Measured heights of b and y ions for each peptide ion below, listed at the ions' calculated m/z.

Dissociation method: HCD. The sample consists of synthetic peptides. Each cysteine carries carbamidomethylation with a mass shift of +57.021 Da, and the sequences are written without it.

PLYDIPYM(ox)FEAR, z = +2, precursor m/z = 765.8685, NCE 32
175.119	232	y1
211.144	757	b2
246.156	139	y2
374.207	233	b3
375.199	101	y3
465.213	105	y7²⁺
489.234	999	b4
522.267	123	y4
602.318	133	b5
699.371	6	b6
832.366	70	y6
862.435	102	b7
929.419	745	y7
1009.470	4	b8
1042.503	142	y8
1157.530	219	y9
1320.593	213	y10
1433.677	47	y11

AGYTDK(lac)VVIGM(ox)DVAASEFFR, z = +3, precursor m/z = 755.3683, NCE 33
129.066	7	b2
175.119	107	y1
292.129	43	b3
322.187	35	y2
393.177	29	b4
469.256	115	y3
508.204	29	b5
510.274	5	b9²⁺
598.298	64	y4
679.824	6	y12²⁺
685.330	274	y5
708.320	85	b6
756.367	645	y6
790.387	34	b15²⁺
807.388	185	b7
827.405	999	y7
906.457	168	b8
926.473	144	y8
1019.541	67	b9
1041.500	209	y9
1076.562	17	b10
1188.535	19	y10
1245.557	59	y11
1338.625	17	b12
1358.641	18	y12
1457.709	7	y13

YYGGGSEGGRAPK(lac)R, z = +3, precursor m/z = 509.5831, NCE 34
175.119	47	y1
236.648	1	y3²⁺
327.134	20	b2
350.217	1	y5²⁺
375.235	2	y2
378.727	2	y6²⁺
384.155	4	b3
407.238	49	y7²⁺
471.759	8	y8²⁺
472.288	27	y3
515.275	9	y9²⁺
543.325	30	y4
543.786	25	y10²⁺
572.297	74	y11²⁺
600.808	999	y12²⁺
682.339	300	y13²⁺
813.469	2	y7

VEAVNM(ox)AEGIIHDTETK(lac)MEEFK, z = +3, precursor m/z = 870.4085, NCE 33
147.113	474	y1
229.118	999	b2
294.181	217	y2
300.155	581	b3
423.224	229	y3
733.827	176	y11²⁺
875.422	113	y14²⁺
1048.979	113	y17²⁺
1106.001	183	y18²⁺
1113.513	107	y8
1214.561	130	y9
1329.588	250	y10
1466.647	342	y11
1579.731	112	y12

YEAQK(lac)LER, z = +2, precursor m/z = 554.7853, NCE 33
175.119	126	y1
293.113	307	b2
304.162	87	y2
309.184	6	y4²⁺
364.150	44	b3
373.214	18	y5²⁺
403.208	2	b6²⁺
408.732	20	y6²⁺
417.246	143	y3
492.209	8	b4
617.362	230	y4
692.325	7	b5
745.420	196	y5
816.457	999	y6
945.500	273	y7